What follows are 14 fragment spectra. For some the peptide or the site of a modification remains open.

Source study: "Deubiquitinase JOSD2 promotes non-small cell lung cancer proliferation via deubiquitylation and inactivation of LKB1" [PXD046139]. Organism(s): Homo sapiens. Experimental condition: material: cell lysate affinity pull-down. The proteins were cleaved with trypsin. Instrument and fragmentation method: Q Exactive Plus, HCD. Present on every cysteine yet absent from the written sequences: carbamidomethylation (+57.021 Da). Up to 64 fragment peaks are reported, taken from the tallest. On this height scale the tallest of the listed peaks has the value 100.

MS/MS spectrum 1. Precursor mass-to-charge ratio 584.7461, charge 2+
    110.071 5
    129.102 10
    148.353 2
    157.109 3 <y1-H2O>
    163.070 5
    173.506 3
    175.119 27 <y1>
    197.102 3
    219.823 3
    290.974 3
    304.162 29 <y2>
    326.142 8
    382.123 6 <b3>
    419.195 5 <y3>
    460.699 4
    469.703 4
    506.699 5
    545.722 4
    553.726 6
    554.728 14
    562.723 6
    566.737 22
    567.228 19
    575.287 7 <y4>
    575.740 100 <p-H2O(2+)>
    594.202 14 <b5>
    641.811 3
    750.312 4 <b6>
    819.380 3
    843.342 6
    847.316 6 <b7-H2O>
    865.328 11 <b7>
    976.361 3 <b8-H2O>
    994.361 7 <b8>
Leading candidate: TEEPDRDER + a sodium ion in place of a proton (+21.982 Da) (site open)
Probability correct: 90%
Neutral mass: 1167.478 Da

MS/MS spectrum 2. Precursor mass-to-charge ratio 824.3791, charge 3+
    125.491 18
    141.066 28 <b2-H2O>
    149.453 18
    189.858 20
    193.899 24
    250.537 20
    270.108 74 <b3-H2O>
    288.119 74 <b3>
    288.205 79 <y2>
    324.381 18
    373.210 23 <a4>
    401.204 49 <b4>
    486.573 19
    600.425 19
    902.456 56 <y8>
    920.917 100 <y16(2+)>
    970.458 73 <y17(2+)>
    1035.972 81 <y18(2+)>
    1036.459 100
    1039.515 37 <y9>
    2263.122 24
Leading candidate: ASEIMVDDEELAQ(deam)HPATTEDIR
Probability correct: 75%
Neutral mass: 2470.115 Da

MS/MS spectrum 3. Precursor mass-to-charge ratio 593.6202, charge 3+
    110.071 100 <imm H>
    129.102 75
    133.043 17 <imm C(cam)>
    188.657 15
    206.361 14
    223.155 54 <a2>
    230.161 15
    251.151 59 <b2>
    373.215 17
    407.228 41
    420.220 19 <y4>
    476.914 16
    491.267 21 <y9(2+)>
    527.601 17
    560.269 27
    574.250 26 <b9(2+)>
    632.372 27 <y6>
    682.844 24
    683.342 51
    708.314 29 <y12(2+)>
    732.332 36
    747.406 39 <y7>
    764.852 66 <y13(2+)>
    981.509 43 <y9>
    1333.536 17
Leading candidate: HLLNCCPHDVLSGTR
Probability correct: 90%
Mods: only the fixed ones; Formula: C73H119N25O23S2; Bond coverage: 6 of 14; Neutral mass: 1777.839 Da

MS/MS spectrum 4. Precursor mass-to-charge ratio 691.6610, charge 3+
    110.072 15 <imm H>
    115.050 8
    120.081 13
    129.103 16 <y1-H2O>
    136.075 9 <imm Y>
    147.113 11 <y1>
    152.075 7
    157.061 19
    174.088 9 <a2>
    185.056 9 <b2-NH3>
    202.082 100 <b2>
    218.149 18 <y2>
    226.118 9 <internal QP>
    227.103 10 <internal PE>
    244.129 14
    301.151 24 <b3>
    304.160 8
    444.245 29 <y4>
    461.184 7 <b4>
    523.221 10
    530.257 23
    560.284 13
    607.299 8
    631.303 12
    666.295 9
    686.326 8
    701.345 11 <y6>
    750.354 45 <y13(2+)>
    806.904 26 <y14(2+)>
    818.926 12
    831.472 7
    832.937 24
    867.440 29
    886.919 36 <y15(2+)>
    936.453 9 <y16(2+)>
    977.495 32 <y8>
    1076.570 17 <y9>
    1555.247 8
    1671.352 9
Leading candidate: SNVCIN(deam)GNHVYLEQPEAK
Probability correct: 80%
Alternatives: SNVCINGN(deam)HVYLEQPEAK (confidence 15%)
Neutral mass: 2071.961 Da

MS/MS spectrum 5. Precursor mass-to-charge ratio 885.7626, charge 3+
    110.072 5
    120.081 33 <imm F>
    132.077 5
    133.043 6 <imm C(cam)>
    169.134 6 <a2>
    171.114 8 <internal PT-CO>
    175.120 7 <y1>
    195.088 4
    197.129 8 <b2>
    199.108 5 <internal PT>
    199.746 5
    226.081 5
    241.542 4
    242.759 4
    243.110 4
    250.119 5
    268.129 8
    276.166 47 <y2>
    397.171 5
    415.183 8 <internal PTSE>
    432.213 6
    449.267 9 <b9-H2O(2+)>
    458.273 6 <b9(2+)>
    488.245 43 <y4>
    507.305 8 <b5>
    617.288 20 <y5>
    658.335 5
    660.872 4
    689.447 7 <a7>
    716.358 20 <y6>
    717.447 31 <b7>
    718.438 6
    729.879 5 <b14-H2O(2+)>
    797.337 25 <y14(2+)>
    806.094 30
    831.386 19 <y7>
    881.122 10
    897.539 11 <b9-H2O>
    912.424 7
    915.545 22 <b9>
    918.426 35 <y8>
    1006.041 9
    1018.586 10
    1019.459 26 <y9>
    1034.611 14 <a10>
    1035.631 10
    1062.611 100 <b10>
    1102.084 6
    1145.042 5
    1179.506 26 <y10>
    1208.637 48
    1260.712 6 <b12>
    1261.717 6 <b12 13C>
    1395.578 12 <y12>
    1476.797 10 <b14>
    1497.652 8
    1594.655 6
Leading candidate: (+26)-LGPGRPLPTFPTSECTSDVEPDTR
Probability correct: 85%
Mods: an acetaldehyde adduct on the N-terminus; Bond coverage: 15 of 23; Neutral mass: 2654.266 Da

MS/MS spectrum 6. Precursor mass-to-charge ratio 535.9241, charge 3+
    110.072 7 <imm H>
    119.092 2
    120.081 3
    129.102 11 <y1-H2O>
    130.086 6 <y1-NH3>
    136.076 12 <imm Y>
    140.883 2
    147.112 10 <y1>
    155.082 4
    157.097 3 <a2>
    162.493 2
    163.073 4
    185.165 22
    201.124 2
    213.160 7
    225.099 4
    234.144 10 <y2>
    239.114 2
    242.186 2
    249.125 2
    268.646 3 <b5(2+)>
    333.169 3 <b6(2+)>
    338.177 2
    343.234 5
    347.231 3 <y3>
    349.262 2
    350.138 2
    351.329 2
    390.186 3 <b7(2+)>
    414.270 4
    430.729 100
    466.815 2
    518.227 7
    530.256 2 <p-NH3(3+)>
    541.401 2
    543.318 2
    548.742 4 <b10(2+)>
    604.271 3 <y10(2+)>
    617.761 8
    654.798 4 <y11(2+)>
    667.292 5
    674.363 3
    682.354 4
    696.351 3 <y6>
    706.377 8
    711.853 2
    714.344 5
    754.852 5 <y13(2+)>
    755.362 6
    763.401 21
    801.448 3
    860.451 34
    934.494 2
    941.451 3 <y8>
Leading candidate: PSITHENMDAYLSK
Probability correct: 99%
Mods: none; Formula: C69H108N18O24S; Bond coverage: 11 of 13; Neutral mass: 1604.750 Da

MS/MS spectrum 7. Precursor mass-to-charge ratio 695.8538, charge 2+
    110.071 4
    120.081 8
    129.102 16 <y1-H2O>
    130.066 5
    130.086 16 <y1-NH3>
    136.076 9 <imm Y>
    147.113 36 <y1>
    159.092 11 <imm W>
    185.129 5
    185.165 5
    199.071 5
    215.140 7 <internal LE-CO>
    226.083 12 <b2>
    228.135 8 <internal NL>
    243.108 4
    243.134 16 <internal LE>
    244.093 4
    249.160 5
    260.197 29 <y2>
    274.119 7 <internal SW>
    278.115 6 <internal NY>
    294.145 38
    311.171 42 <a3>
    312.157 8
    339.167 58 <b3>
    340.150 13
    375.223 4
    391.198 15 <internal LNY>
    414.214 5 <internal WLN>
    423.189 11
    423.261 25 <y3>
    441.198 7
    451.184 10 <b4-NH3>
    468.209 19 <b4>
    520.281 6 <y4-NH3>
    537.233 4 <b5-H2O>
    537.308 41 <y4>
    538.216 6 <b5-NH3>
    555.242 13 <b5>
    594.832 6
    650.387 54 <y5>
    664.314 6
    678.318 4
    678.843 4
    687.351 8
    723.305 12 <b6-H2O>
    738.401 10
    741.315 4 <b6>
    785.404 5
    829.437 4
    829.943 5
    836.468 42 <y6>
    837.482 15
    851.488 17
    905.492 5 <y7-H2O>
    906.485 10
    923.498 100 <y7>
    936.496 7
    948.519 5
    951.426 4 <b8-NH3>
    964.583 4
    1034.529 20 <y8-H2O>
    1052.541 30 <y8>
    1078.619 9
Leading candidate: (pyro)-ENLESWLNYLK
Probability correct: 75%
Neutral mass: 1389.693 Da

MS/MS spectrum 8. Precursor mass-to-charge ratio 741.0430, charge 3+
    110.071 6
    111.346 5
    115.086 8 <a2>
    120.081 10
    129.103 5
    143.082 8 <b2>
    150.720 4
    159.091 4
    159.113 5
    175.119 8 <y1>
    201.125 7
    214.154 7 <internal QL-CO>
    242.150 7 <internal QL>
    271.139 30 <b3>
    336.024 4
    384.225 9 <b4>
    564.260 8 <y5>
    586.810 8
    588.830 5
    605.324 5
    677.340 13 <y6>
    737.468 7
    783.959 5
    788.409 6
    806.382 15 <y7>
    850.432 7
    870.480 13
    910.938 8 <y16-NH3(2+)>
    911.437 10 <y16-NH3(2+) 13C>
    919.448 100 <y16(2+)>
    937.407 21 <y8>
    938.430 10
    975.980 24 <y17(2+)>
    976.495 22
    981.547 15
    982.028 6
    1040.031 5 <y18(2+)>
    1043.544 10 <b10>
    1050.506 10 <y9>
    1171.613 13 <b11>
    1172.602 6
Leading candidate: AAQLPNDVVLQIMELCGATR with a sodium ion in place of a proton (+21.982 Da) (unlocalised)
Probability correct: 90%
Neutral mass: 2220.107 Da

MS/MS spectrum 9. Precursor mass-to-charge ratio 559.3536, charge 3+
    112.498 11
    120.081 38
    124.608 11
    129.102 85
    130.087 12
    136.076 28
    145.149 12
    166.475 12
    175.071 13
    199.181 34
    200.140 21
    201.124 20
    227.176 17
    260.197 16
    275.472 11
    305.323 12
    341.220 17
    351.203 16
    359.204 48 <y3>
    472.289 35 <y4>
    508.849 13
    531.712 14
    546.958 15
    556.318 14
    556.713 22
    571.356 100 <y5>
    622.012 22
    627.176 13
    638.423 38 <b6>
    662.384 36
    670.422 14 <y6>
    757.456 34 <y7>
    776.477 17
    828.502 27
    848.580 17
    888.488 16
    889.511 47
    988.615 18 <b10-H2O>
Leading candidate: KLPVSIPLASVVLPSR
Probability correct: 90%
Mods: none; Formula: C78H138N20O20; Bond coverage: 6 of 15; Neutral mass: 1675.039 Da

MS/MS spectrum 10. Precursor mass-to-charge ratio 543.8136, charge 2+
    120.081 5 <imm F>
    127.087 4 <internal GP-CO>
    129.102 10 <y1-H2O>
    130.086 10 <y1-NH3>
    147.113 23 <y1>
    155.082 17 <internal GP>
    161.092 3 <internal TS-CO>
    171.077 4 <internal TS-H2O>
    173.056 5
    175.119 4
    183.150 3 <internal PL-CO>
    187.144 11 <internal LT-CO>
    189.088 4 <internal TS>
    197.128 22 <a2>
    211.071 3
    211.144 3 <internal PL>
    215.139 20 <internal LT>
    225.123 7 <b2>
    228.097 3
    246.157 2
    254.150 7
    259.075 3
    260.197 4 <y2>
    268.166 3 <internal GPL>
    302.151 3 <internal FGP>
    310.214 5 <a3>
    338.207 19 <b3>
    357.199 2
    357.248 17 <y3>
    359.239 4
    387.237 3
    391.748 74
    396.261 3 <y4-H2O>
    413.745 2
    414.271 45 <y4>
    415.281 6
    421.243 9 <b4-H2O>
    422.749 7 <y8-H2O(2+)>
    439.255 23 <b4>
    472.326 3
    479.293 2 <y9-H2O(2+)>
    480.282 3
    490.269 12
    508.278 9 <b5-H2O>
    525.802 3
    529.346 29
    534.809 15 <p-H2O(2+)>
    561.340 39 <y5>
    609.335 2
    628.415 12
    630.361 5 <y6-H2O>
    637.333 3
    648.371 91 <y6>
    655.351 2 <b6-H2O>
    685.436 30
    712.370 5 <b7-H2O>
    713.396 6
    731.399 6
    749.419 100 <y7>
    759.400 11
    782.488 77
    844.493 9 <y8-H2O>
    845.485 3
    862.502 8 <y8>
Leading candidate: (pyro)-ELLTSFGPLK
Probability correct: 75%
Neutral mass: 1085.613 Da

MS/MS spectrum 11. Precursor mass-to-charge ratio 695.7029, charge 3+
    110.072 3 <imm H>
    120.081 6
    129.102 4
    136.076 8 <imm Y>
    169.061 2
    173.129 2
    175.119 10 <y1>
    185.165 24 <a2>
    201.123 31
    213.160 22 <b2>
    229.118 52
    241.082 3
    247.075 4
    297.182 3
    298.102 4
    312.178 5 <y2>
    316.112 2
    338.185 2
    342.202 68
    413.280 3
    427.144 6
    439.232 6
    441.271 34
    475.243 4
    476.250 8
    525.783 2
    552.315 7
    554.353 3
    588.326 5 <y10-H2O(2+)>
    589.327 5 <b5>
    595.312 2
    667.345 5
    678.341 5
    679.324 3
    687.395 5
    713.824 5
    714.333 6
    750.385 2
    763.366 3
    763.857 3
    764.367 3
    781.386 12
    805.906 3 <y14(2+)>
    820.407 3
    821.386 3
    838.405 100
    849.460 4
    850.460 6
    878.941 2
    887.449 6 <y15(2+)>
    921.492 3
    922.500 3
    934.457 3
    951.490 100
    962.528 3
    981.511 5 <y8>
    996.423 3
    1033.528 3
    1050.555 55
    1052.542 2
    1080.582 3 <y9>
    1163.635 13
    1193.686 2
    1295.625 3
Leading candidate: VLVYNN(deam)TSIVQDEILAHR
Probability correct: 55%
Alternatives: VLVYN(deam)NTSIVQDEILAHR (confidence 25%)
Neutral mass: 2084.087 Da

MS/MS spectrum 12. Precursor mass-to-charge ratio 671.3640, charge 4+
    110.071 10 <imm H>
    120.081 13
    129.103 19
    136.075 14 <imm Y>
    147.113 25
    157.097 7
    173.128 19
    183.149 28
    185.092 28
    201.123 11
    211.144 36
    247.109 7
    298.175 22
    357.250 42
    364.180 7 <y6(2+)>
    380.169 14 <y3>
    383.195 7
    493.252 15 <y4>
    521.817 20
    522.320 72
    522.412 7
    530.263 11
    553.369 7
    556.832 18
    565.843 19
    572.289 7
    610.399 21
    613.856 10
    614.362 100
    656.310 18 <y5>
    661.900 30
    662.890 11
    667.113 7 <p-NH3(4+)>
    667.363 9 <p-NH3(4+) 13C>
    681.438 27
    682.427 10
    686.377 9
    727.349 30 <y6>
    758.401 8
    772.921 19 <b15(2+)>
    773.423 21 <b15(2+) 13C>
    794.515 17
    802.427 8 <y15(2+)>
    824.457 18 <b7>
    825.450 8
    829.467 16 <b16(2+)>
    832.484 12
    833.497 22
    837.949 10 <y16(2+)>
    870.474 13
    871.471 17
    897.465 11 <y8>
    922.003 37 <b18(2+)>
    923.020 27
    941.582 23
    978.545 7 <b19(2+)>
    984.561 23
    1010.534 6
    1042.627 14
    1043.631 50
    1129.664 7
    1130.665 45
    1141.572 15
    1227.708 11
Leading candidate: KPLQEVEIAAVTHGALQGLAYLHSH
Probability correct: 90%
Mods: none; Formula: C121H192N34O35; Bond coverage: 11 of 24; Neutral mass: 2681.427 Da

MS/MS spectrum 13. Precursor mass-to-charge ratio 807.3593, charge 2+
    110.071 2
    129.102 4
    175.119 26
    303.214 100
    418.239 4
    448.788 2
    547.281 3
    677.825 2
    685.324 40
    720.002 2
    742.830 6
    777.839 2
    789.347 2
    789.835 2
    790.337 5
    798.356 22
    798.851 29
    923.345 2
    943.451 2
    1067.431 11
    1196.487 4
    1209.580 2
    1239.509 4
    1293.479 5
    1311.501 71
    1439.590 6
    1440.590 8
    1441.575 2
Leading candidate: no peptide assigned
Neutral mass: 1612.704 Da

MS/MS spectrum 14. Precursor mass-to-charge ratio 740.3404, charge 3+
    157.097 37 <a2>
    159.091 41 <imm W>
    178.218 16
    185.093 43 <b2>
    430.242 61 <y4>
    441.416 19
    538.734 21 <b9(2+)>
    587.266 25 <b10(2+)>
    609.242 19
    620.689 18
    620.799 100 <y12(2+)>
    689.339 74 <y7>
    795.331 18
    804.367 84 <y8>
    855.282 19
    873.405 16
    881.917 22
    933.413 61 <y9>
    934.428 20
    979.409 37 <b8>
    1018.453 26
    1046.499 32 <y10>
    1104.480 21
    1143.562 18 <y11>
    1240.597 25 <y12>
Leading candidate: SPWSN(deam)KYDPPLEDGAMPSAR
Probability correct: 80%
Neutral mass: 2217.999 Da